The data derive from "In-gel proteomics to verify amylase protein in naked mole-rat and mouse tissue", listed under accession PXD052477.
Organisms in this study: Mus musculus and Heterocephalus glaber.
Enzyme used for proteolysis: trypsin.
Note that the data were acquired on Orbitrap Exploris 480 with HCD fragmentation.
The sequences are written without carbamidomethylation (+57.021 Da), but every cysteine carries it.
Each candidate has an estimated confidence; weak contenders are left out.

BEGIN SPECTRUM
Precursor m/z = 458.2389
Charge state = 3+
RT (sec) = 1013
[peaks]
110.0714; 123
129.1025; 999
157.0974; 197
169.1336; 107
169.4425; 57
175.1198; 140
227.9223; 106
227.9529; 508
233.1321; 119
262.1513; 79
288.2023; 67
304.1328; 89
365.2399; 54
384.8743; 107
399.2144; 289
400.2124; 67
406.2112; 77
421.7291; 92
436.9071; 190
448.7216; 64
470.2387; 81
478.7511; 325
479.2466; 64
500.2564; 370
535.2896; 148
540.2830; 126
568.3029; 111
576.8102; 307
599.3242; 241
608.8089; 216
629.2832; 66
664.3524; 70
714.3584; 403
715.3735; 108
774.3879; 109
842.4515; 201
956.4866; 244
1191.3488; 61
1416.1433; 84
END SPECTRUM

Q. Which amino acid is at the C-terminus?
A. R, that is, arginine.

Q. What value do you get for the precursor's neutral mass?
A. 1371.695 Da, found by subtracting 1.00728 from the m/z and multiplying the difference by 3.

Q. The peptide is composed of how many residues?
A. 12 residues.

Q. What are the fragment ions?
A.
175.1198  y(1) +R
262.1513  y(2) +S
399.2144  y(3) +H
500.2564  y(4) +T
599.3242  y(5) +V
714.3584  y(6) +D
842.4515  y(7) +K
421.7291  y(7)++
956.4866  y(8) +N
478.7511  y(8)++
535.2896  y(9)++ +I
608.8089  y(10)++ +M[+15.9949]
406.2112  y(10)+++
157.0974  b(2) +GV
304.1328  b(3) +M[+15.9949]
774.3879  b(7)
470.2387  y(8)-NH3++
576.8102  y(10)-CH4SO++
479.2466  b(9)-NH3++
129.1025  a(2)
436.9071  p-CH4SO+++
110.0714  imm. H

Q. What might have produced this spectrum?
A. GVM[+15.9949]INKDVTHSR
Estimated confidence: 99%
Alternatives: none